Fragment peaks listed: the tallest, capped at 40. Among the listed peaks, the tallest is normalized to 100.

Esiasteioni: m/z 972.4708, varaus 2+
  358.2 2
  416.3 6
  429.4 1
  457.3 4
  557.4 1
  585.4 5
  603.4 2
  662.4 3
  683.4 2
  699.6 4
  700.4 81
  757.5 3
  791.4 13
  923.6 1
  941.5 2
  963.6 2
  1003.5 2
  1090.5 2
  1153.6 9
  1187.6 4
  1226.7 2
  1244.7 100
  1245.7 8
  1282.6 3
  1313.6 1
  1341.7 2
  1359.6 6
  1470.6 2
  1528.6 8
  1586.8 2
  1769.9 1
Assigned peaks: y3 416.3, y5 662.4, y6 791.4, y8 1003.5, y9 1090.5, y10 1187.6, y11 1244.7, y12 1359.6, y14 1586.8, b1 358.2, b2 457.3, b3 585.4, b4 700.4, b5 757.5, b7 941.5, b9 1153.6, b10 1282.6, b12 1528.6, b14 1769.9, y11-H2O 1226.7, y12-H2O 1341.7, y13-NH3 1470.6, b4-NH3 683.4, b7-H2O 923.6, a2 429.4, a3 557.4, y11 M+1 1245.7
Sequence: [TMT6plex]-QVQN[Deamidated]GPSPDEMDIQR (near certain)
Mods: a TMT 6/10/11-plex tag on the N-terminus and deamidation on N4
Calculated mass: 1942.9257 Da
Intensity explained: 97%
Backbone bonds with an ion: 11 of 14
Protein match: Ena/VASP-like protein (EVL, Q9UI08)
Position in protein: 124-138
Protein's organism: Homo sapiens
Order not shown by the fragments: P8-D9, M11-D12, I13-Q14

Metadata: This one is from Homo sapiens. Conditions of this sample: run type: fraction series; strain: Jurkat; material: cells; health: T-cell acute lymphoblastic leukemia cell line; time: 4 hours; tmt channels: vehicle (DMSO) x3, ALV1 1 µM, ALV2 1 µM; fraction: 16. Proteolysis was carried out with trypsin. Which instrument and fragmentation? Orbitrap Fusion Lumos and CID. Fragment tolerance: 0.5 m/z.